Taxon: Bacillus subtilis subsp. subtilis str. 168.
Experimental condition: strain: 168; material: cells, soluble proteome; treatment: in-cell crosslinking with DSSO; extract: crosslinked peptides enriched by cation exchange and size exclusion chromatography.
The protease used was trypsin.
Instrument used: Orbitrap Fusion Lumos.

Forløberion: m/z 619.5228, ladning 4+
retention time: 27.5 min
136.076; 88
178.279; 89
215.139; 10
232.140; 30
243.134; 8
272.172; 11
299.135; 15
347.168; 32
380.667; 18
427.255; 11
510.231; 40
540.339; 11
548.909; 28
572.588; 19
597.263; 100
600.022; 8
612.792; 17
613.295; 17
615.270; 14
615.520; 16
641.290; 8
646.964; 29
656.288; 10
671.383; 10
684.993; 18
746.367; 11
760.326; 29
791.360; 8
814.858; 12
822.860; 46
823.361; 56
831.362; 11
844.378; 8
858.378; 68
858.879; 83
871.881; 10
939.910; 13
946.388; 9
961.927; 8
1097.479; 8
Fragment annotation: 136.076 = Y immonium | 232.140 = y2 | 299.135 = y5++ | 347.168 = y3 | 380.667 = y6++ | 510.231 = y4 | 548.909 = b14+++ | 572.588 = b15+++ | 597.263 = y5 | 615.270 = p-NH3++++ | 615.520 = p-NH3++++ isotope | 760.326 = y6 | 822.860 = b14++ | 823.361 = b14++ isotope | 831.362 = y7 | 858.378 = b15++ | 858.879 = b15++ isotope | 939.910 = b16++ | 946.388 = y8 | 1097.479 = b9
Proposed peptide: M(+15.99)EYAAIHHQPFSTDAYSYDGR (prob. 90%)
Chemical formula: C109H151N29O36S | Monoisotopic mass: 2474.0597 Da | Share of listed intensity explained: 70% | Cleavages seen: 8 of 20 | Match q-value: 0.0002 | Observed mass: 2474.062 Da | Residues whose order the peaks leave open: M1-Q9, P10-T13, G20-R21